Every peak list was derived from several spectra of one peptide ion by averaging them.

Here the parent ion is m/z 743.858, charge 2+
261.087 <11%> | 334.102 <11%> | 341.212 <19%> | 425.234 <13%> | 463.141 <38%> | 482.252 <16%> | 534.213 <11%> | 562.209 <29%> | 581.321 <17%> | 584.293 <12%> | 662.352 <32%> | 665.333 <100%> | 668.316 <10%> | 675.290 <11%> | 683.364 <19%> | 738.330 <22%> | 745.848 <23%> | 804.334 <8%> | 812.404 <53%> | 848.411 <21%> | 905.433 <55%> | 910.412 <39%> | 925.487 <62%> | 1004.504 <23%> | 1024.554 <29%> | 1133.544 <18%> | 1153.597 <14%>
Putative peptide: SDMEVIEVNEPPK (99%)
Modified residues: none; Formula: C63H103N15O24S; Monoisotopic mass: 1485.7021 Da; Cleavages seen: 7 of 12
Annotation: 261.087 = internal ME, 334.102 = b3, 341.212 = y3, 463.141 = b4, 534.213 = a5, 562.209 = b5, 584.293 = y5, 675.290 = b6, 683.364 = y6, 804.334 = b7, 812.404 = y7, 925.487 = y8, 1024.554 = y9, 1153.597 = y10

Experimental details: Taxon: Zea mays. Fragmentation was carried out by CID.